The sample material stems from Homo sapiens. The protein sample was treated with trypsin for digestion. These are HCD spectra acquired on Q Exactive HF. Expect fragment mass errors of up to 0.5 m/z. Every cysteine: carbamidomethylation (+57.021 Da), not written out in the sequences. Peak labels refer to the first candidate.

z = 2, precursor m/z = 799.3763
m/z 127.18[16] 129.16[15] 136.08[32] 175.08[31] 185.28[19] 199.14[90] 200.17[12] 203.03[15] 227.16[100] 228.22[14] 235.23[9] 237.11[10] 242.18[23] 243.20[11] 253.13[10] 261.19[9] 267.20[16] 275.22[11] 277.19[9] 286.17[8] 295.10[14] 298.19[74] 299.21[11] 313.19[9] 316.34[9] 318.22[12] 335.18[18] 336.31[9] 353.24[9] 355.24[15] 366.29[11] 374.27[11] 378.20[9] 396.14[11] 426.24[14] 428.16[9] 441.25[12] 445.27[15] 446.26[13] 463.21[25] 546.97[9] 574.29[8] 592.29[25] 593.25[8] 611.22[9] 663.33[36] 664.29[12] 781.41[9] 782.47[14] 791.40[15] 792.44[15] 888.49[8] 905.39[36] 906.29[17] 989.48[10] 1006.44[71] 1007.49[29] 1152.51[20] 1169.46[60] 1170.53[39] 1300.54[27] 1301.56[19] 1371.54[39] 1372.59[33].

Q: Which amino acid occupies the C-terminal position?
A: It is arginine (R).

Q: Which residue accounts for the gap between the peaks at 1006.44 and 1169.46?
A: The gap is 163.02, which matches tyrosine (Y), residue mass 163.06.

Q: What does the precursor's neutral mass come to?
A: In daltons, 1596.738, from (m/z − 1.00728) × 2.

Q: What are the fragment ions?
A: y1 (175.08), y2 (335.18), y3 (463.21), y5 (663.33), y6 (791.40), y6^2 (396.14), y7 (905.39), y8 (1006.44), y9 (1169.46), y10 (1300.54), y11 (1371.54), b2 (227.16), b3 (298.19), y3-18 (445.27), b5-18 (574.29), b9-17 (989.48), a2 (199.14), y4 or b5 (592.29), immonium Y (136.08), y5+i (664.29), y7+i (906.29), y8+i (1007.49), y9+i (1170.53), y10+i (1301.56), y11+i (1372.59)

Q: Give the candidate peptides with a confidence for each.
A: LLAMYTNQAEQCR (confident, 99%)

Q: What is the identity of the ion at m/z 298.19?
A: The signal at m/z 298.19 is annotated b3: the first 3 residues (LLA), charge 1+.

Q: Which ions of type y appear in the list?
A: y1, y2, y3, y5, y6, y7, y8, y9, y10 and y11.

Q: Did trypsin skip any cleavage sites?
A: No missed sites.

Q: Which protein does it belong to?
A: Signal recognition particle subunit SRP72 (SRP72, O76094), residues 312 to 324.